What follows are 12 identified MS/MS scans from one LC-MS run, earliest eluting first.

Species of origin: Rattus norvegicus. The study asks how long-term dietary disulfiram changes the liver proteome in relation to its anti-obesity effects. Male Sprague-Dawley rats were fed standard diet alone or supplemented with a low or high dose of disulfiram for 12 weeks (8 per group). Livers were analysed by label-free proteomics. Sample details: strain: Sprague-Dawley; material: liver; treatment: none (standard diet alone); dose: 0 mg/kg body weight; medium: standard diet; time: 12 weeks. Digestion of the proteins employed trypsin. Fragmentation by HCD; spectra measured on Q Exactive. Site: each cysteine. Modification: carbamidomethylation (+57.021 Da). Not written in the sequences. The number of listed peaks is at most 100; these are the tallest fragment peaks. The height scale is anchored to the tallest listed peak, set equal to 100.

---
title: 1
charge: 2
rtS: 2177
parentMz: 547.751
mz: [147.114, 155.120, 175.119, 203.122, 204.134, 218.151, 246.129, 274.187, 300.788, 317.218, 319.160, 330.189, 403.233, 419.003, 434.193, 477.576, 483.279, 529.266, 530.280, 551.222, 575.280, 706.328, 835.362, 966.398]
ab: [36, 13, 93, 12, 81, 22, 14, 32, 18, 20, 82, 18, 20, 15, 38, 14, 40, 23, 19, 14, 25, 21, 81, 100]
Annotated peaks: 175.119 is y1 | 274.187 is y2 | 403.233 is y3 | 575.280 is y5 | 706.328 is y6 | 835.362 is y7 | 966.398 is y8
Best match: KMEMGDEVR 0.99
Elemental formula: C43H75N13O16S2
Share of listed intensity explained: 44%
Bond coverage: 7 of 8
Measured neutral mass: 1093.487 Da

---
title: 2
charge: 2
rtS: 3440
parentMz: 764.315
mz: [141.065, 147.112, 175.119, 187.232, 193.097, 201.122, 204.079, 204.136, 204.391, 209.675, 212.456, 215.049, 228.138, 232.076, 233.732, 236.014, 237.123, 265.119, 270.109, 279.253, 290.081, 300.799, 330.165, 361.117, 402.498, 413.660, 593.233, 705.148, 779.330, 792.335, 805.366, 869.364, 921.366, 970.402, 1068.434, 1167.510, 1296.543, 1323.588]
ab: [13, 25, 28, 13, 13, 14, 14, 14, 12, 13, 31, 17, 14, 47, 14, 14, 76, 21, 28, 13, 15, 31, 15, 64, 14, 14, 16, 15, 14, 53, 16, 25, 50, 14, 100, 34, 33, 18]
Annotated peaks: 175.119 is y1 | 204.079 is a2 | 232.076 is b2 | 290.081 is internal CE | 361.117 is b3 | 593.233 is y4 | 792.335 is y6 | 921.366 is y7 | 1068.434 is y8 | 1167.510 is y9 | 1296.543 is y10
Best match: ACEVFEAQECER 0.99
Elemental formula: C61H94N18O24S2
Share of listed intensity explained: 46%
Bond coverage: 7 of 11
Measured neutral mass: 1526.615 Da

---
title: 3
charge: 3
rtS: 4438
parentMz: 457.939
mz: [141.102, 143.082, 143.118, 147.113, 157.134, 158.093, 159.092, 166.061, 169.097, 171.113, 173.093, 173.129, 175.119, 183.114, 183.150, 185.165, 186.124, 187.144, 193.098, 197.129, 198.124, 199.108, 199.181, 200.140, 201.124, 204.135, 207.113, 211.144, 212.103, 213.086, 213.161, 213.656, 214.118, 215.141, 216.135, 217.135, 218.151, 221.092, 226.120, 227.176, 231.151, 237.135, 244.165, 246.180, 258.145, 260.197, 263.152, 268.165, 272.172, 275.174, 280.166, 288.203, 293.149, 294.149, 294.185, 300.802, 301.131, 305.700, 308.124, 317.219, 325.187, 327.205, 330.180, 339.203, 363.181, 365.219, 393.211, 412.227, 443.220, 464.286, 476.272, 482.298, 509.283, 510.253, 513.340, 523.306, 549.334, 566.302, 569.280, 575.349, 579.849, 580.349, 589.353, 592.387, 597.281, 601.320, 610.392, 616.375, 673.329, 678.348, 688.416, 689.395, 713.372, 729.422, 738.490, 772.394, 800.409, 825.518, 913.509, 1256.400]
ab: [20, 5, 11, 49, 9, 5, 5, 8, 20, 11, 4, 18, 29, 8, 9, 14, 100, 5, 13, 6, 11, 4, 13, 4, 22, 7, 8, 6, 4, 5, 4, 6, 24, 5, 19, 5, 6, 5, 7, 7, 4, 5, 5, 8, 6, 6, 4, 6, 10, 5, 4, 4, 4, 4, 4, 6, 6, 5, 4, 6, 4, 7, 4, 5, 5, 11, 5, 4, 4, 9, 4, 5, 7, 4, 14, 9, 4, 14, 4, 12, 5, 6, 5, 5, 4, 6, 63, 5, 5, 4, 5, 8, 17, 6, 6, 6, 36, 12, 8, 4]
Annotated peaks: 147.113 is y1 | 186.124 is a2 | 214.118 is b2 | 246.180 is y2 | 268.165 is internal PVA | 305.700 is y6²⁺ | 308.124 is internal GYS | 317.219 is y3 | 327.205 is b3 | 365.219 is internal PPVA | 464.286 is internal PPVAV | 513.340 is y5 | 523.306 is y10²⁺ | 579.849 is y11²⁺ | 580.349 is y11²⁺ M+1 | 610.392 is y6 | 738.490 is y7 | 825.518 is y8
Best match: NVLGYSKPPVAVK 0.99
Elemental formula: C64H106N16O17
Share of listed intensity explained: 35%
Bond coverage: 9 of 12
Measured neutral mass: 1370.795 Da

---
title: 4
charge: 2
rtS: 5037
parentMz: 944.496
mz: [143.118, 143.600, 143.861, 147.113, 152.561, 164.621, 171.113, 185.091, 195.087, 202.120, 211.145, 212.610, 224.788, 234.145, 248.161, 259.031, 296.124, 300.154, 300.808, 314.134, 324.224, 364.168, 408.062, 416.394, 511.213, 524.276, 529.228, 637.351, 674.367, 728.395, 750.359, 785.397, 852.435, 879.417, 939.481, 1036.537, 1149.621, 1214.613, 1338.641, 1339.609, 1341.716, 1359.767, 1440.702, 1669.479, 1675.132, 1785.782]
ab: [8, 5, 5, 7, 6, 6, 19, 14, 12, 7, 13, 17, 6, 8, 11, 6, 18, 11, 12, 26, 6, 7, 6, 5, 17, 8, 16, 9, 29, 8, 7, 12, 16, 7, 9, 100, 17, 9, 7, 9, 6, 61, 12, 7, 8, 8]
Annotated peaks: 147.113 is y1 | 185.091 is internal PS | 211.145 is internal PL | 248.161 is y2 | 296.124 is internal PSE-H2O | 314.134 is internal PSE | 324.224 is internal PLL | 511.213 is b6-H2O | 529.228 is b6 | 637.351 is internal PSEPLL | 674.367 is y6 | 785.397 is y7-NH3 | 852.435 is b9 | 939.481 is y8 | 1036.537 is y9 | 1149.621 is y10 | 1214.613 is b12 | 1359.767 is y12
Best match: SGAPSEPLLPHQPSLETK 0.90
Elemental formula: C83H134N22O28
Share of listed intensity explained: 63%
Bond coverage: 7 of 17
Measured neutral mass: 1886.977 Da

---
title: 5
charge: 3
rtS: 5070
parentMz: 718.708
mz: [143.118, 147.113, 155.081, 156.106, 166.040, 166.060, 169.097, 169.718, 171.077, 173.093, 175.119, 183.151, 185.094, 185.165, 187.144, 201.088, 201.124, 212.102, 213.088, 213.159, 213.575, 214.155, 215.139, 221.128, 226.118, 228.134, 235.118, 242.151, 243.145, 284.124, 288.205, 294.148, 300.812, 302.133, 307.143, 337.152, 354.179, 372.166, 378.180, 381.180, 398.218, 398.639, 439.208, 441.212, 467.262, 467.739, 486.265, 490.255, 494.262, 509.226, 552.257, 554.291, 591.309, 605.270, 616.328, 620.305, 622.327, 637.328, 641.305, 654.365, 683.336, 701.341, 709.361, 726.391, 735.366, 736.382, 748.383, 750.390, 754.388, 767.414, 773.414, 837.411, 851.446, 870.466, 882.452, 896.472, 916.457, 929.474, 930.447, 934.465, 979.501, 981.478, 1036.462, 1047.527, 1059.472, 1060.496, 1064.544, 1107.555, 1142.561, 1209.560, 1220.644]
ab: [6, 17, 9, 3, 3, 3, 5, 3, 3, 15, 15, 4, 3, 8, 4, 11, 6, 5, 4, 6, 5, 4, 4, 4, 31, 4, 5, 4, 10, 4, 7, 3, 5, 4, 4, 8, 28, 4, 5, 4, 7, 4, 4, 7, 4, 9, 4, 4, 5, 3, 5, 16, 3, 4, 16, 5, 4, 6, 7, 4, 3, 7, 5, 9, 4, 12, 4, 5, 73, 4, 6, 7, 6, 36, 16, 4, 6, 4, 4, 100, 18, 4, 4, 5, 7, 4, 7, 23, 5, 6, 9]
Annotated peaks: 147.113 is y1 | 155.081 is internal TA-H2O | 173.093 is internal TA | 185.094 is internal PS | 214.155 is internal QI-CO | 226.118 is internal PQ | 235.118 is b4²⁺ | 242.151 is internal QI | 354.179 is internal PQQ | 372.166 is b3 | 381.180 is y3 | 441.212 is internal PSQQ | 467.262 is internal LPQQ | 467.739 is y8²⁺ | 490.255 is b9²⁺ | 494.262 is y4 | 552.257 is b5-H2O | 554.291 is b10²⁺ | 622.327 is y5 | 641.305 is b6 | 726.391 is a7 | 736.382 is b7-H2O | 750.390 is y6 | 754.388 is b7 | 773.414 is y7-CH4SO | 837.411 is y7 | 851.446 is b8 | 870.466 is y8-CH4SO | 916.457 is y8-H2O | 934.465 is y8 | 979.501 is b9 | 1107.555 is b10 | 1220.644 is b11
Best match: FSHPTALPQQIPSQQLM[Oxidation]SK 0.99
Elemental formula: C95H152N26O29S
Share of listed intensity explained: 61%
Bond coverage: 14 of 18
Measured neutral mass: 2153.102 Da

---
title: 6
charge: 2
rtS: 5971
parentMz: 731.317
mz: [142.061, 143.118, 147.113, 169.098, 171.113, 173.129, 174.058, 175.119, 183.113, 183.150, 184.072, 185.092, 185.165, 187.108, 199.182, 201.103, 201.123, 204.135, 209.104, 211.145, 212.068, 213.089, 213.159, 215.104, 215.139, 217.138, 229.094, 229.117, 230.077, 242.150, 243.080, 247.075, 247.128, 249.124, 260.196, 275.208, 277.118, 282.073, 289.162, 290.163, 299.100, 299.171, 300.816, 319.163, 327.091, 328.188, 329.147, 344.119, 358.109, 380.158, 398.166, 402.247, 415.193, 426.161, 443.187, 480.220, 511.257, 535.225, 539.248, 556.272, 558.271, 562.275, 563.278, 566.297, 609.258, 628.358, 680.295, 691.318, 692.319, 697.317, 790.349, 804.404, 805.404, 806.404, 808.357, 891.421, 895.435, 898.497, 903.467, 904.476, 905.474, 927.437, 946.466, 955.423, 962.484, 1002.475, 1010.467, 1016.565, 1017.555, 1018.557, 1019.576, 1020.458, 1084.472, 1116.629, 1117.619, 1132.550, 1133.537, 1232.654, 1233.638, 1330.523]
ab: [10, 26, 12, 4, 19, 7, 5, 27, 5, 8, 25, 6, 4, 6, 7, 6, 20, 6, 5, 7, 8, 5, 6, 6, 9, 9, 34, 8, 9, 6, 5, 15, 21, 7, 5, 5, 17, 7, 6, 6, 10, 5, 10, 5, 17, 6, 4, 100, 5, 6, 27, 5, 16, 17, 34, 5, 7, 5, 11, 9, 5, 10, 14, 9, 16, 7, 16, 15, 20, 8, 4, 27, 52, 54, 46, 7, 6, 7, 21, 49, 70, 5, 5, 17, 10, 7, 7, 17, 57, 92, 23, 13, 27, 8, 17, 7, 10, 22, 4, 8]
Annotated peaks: 209.104 is b2 | 229.117 is y2-H2O | 247.128 is y2 | 290.163 is b3-H2O | 480.220 is b5 | 609.258 is b6 | 680.295 is b7 | 790.349 is b8-H2O | 808.357 is b8 | 955.423 is b9 | 1084.472 is b10 | 1330.523 is b12
Best match: HAVGDEAQFEMDI 0.90
Elemental formula: C62H92N16O23S
Share of listed intensity explained: 12%
Bond coverage: 9 of 12
Measured neutral mass: 1460.619 Da

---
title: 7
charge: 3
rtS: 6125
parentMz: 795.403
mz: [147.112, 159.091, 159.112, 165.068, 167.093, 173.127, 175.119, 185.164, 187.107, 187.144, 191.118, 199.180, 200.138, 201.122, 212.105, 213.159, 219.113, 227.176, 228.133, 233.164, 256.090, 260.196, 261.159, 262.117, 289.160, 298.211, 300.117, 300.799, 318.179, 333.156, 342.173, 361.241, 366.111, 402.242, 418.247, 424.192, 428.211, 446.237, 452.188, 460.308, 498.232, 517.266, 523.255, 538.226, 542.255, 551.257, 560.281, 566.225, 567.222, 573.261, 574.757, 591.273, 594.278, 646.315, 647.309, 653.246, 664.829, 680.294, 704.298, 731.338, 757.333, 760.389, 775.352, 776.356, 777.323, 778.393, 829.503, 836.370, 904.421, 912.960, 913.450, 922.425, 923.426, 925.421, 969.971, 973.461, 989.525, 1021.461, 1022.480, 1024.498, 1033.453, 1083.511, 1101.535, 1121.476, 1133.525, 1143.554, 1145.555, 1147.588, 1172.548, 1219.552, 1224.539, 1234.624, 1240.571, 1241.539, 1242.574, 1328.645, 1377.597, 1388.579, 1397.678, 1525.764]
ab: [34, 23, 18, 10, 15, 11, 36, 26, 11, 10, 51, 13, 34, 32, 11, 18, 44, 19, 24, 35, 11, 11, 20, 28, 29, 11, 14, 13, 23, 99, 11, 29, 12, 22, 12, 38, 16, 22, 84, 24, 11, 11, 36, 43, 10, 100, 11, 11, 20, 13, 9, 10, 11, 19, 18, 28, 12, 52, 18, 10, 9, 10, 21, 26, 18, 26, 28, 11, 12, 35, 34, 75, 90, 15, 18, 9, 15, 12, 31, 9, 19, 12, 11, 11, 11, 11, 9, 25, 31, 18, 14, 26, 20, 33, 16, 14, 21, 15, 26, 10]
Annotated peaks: 147.112 is y1 | 191.118 is a2 | 219.113 is b2 | 260.196 is y2 | 300.117 is internal PSD | 333.156 is b3 | 342.173 is internal NIN | 361.241 is y3 | 428.211 is internal PSDK | 446.237 is b4 | 460.308 is y4 | 560.281 is b5 | 591.273 is internal PSDKY | 829.503 is y8 | 912.960 is y17²⁺ | 969.971 is y18²⁺ | 989.525 is y9 | 1133.525 is b10-NH3 | 1147.588 is y11 | 1219.552 is b11-H2O | 1234.624 is y12 | 1397.678 is y13 | 1525.764 is y14
Best match: AFNINPSDKYSGTCGAQLVTLK 0.90
Elemental formula: C104H166N28O34S
Share of listed intensity explained: 26%
Bond coverage: 14 of 21
Measured neutral mass: 2383.187 Da

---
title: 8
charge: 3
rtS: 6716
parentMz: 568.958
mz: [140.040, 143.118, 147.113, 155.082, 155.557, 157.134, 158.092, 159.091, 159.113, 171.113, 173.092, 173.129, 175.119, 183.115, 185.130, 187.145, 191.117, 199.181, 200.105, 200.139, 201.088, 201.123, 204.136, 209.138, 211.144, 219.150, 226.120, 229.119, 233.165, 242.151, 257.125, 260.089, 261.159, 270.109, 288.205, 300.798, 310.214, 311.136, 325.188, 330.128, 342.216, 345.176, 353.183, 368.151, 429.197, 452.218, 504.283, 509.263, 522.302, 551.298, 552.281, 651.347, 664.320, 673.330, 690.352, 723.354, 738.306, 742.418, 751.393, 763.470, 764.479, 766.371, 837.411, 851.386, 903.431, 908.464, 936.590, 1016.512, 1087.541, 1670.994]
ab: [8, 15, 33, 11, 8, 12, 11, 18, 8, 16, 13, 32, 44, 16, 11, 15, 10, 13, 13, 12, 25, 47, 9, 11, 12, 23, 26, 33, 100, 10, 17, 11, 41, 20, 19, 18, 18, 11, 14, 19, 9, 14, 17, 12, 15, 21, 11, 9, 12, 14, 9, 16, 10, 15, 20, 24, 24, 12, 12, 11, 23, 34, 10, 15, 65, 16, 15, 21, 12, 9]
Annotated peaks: 158.092 is y1-NH3 | 175.119 is y1 | 233.165 is a2 | 261.159 is b2 | 330.128 is internal EEA | 342.216 is b3-H2O | 429.197 is internal VEEA | 452.218 is y7²⁺ | 522.302 is y4 | 651.347 is y5 | 664.320 is y11-H2O²⁺ | 766.371 is y6 | 903.431 is y7 | 1016.512 is y8 | 1087.541 is y9
Best match: LFVEEAIHDEFVTR 0.99
Elemental formula: C78H117N19O24
Share of listed intensity explained: 33%
Bond coverage: 8 of 13
Measured neutral mass: 1703.852 Da

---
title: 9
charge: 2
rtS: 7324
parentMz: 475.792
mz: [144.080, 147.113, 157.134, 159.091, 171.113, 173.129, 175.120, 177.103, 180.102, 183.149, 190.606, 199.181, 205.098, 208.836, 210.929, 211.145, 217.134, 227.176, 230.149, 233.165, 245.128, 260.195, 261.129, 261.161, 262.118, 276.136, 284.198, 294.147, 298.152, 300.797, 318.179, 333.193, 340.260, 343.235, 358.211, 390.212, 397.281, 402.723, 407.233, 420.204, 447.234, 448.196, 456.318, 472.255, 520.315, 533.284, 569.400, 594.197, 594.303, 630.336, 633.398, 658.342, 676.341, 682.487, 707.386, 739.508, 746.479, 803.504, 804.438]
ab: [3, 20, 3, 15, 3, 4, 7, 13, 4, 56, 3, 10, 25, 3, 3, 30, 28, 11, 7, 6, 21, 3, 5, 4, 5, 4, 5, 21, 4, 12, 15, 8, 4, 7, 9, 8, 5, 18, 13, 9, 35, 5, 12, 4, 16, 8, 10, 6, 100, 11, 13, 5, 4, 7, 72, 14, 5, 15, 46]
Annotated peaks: 147.113 is y1 | 177.103 is a2 | 205.098 is b2 | 230.149 is y2-CH4SO | 276.136 is y2-H2O | 294.147 is y2 | 318.179 is b3 | 343.235 is y3-CH4SO | 390.212 is y3-NH3 | 407.233 is y3 | 456.318 is y4-CH4SO | 520.315 is y4 | 569.400 is y5-CH4SO | 633.398 is y5 | 682.487 is y6-CH4SO | 739.508 is y7-CH4SO | 746.479 is y6 | 803.504 is y7
Best match: FGLLLLM[Oxidation]K 0.99
Elemental formula: C46H79N9O10S
Share of listed intensity explained: 27%
Bond coverage: 7 of 7
Measured neutral mass: 949.569 Da
Probable co-eluting peptide: FPLFGGWK [z=2] - 245.128 is b2 | 333.193 is y2 | 358.211 is b3 | 447.234 is y4 | 594.303 is y5 | 707.386 is y6 | 804.438 is y7

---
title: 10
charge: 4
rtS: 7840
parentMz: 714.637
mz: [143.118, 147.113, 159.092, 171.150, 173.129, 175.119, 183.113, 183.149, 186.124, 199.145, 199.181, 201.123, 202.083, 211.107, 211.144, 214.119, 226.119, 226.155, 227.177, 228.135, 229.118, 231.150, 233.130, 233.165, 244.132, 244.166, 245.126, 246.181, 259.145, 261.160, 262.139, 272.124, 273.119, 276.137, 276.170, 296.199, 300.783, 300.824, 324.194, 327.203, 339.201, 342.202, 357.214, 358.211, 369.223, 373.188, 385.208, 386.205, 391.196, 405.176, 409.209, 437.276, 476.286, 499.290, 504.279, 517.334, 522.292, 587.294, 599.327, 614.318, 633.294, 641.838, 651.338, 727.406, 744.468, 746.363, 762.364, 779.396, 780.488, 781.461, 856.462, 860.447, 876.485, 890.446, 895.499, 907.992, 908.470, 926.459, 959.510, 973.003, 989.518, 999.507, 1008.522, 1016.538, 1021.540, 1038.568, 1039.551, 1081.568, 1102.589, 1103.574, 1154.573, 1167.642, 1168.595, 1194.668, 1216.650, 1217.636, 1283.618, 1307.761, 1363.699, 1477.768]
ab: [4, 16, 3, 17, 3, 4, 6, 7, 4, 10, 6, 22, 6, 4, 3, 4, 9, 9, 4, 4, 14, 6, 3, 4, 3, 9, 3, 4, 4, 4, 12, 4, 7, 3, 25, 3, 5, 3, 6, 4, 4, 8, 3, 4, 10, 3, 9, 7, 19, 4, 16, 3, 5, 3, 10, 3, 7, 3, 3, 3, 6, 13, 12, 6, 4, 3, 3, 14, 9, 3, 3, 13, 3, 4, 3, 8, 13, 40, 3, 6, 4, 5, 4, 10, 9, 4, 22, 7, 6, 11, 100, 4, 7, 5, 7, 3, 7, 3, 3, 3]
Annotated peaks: 147.113 is y1 | 201.123 is a2 | 211.107 is b2-H2O | 229.118 is b2 | 324.194 is b3-H2O | 342.202 is b3 | 437.276 is b4-H2O | 727.406 is b8 | 860.447 is y8 | 876.485 is y26³⁺ | 907.992 is y17²⁺ | 959.510 is y9 | 999.507 is y10-NH3 | 1008.522 is y19²⁺ | 1016.538 is y10 | 1103.574 is y11 | 1216.650 is y12 | 1363.699 is y13
Best match: EVILSGGAINSPQLLM[Oxidation]LSGVGNADDLKK 0.90
Elemental formula: C123H211N33O42S
Share of listed intensity explained: 19%
Bond coverage: 12 of 27
Measured neutral mass: 2854.519 Da
Probable co-eluting peptide: FKDIFQEIFDK [z=2] - 262.139 is y2 | 276.170 is b2 | 391.196 is b3 | 409.209 is y3 | 504.279 is b4 | 522.292 is y4 | 651.338 is y5 | 779.396 is y6 | 926.459 is y7 | 1021.540 is b8 | 1039.551 is y8 | 1154.573 is y9

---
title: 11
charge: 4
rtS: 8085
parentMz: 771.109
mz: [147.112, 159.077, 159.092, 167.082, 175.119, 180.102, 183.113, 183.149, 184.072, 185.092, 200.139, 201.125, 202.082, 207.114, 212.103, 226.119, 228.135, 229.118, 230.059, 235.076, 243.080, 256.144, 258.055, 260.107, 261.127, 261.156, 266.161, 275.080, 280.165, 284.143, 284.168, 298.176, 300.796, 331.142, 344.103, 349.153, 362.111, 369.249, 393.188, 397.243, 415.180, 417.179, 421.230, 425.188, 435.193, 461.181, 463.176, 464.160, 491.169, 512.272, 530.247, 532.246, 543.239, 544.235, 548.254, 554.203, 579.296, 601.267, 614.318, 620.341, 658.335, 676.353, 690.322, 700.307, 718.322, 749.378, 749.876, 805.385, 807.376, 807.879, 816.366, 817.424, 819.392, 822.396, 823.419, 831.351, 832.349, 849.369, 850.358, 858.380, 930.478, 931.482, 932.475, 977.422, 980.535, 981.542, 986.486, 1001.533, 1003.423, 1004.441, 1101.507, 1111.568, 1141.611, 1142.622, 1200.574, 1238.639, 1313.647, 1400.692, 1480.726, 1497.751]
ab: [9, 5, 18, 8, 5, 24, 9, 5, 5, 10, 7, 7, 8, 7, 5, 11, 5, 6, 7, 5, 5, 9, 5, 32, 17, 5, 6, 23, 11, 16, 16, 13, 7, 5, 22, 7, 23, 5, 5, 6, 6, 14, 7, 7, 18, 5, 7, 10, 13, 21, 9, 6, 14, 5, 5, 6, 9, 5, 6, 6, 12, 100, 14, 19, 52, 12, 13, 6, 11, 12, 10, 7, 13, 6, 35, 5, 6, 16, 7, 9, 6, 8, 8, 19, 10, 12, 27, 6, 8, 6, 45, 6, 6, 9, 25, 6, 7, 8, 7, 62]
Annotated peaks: 147.112 is y1 | 159.077 is internal GT | 159.092 is immonium W | 167.082 is internal SP-H2O | 183.113 is internal SL-H2O | 184.072 is internal NS-H2O | 185.092 is internal SP | 200.139 is internal QV-CO | 201.125 is internal SL | 202.082 is internal NS | 226.119 is y6³⁺ | 228.135 is internal QV | 235.076 is internal M[Oxidation]S | 260.107 is internal MQ | 261.127 is b2 | 266.161 is y2-H2O | 275.080 is internal CN | 280.165 is internal PSL-H2O | 284.168 is y2 | 298.176 is internal PSL | 331.142 is internal NSF-H2O | 344.103 is internal CNS-H2O | 349.153 is internal NSF | 362.111 is internal CNS | 393.188 is internal PGTH | 397.243 is internal PSLV | 415.180 is internal PWM | 417.179 is b4-H2O | 421.230 is y3 | 435.193 is b4 | 461.181 is internal VCNS | 512.272 is internal PSLVD | 530.247 is internal PGTHH | 532.246 is b5 | 543.239 is internal PWMQ | 579.296 is y5 | 658.335 is y6-H2O | 676.353 is y6 | 700.307 is b6-H2O | 718.322 is b6 | 749.378 is y13²⁺ | 749.876 is y13²⁺ M+1 | 823.419 is y7 | 831.351 is b7-H2O | 849.369 is b7 | 977.422 is b8 | 986.486 is y8 | 1101.507 is y9 | 1200.574 is y10 | 1313.647 is y11 | 1400.692 is y12 | 1480.726 is y13-NH3 | 1497.751 is y13
Best match: IM[Oxidation]SSPWMQVCNSFPSLVDYFPGTHHK 0.99
Elemental formula: C139H201N35O39S3
Share of listed intensity explained: 70%
Bond coverage: 18 of 25
Measured neutral mass: 3080.407 Da

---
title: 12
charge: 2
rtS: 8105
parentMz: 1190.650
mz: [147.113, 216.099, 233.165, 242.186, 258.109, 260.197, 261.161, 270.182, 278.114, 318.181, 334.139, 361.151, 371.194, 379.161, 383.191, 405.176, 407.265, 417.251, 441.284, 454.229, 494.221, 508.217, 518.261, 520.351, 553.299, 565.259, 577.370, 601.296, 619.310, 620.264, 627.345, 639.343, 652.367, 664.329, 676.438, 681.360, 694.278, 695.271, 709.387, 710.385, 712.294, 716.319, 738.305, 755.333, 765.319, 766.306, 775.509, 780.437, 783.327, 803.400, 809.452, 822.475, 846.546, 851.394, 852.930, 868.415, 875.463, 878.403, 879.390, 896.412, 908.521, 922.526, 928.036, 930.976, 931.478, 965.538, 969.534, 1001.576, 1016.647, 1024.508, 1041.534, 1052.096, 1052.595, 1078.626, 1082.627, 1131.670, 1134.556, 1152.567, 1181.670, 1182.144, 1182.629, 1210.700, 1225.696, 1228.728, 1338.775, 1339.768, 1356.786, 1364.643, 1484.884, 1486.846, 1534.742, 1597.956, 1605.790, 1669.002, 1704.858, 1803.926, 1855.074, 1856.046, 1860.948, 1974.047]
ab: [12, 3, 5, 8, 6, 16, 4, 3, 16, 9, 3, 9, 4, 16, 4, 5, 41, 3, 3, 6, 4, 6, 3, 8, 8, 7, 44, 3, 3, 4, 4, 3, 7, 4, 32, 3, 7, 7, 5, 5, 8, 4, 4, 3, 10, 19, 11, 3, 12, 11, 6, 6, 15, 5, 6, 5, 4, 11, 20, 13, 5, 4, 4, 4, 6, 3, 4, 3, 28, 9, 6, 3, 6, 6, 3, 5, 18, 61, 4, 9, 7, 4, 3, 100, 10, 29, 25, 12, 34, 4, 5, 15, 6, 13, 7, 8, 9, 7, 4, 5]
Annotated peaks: 147.113 is y1 | 216.099 is internal NT | 233.165 is internal IF-CO | 242.186 is y2-H2O | 258.109 is internal GEA | 260.197 is y2 | 261.161 is internal IF | 270.182 is internal AVV | 278.114 is b2 | 318.181 is internal GIF | 334.139 is internal FGE | 361.151 is b3-H2O | 371.194 is internal GEAL | 379.161 is b3 | 383.191 is internal PDGI | 405.176 is internal FGEA | 407.265 is y3 | 417.251 is internal VGIF | 441.284 is internal ALKQ | 454.229 is internal PDGIA | 508.217 is b4-H2O | 520.351 is y4 | 553.299 is internal PDGIAV | 577.370 is y5 | 676.438 is y6 | 694.278 is b6-H2O | 695.271 is b6-NH3 | 712.294 is b6 | 755.333 is a7 | 765.319 is b7-H2O | 766.306 is b7-NH3 | 775.509 is y7 | 783.327 is b7 | 803.400 is b15²⁺ | 846.546 is y8 | 852.930 is b16²⁺ | 868.415 is a8 | 878.403 is b8-H2O | 879.390 is b8-NH3 | 896.412 is b8 | 928.036 is y18²⁺ | 930.976 is b18²⁺ | 931.478 is b18²⁺ M+1 | 1001.576 is y19²⁺ | 1016.647 is y10 | 1024.508 is b9 | 1052.096 is y20²⁺ | 1052.595 is y20²⁺ M+1 | 1131.670 is y11 | 1134.556 is b10-H2O | 1152.567 is b10 | 1182.144 is prec-NH3²⁺ | 1228.728 is y12 | 1338.775 is y13-H2O | 1339.768 is y13-NH3 | 1356.786 is y13 | 1364.643 is b12 | 1484.884 is y14 | 1534.742 is b14 | 1597.956 is y15 | 1605.790 is b15 | 1669.002 is y16 | 1704.858 is b16 | 1803.926 is b17 | 1855.074 is y18 | 1860.948 is b18 | 1974.047 is b19
Best match: YNTFGEALKQPDGIAVVGIFLK 0.99
Elemental formula: C112H174N26O31
Share of listed intensity explained: 86%
Bond coverage: 18 of 21
Measured neutral mass: 2379.285 Da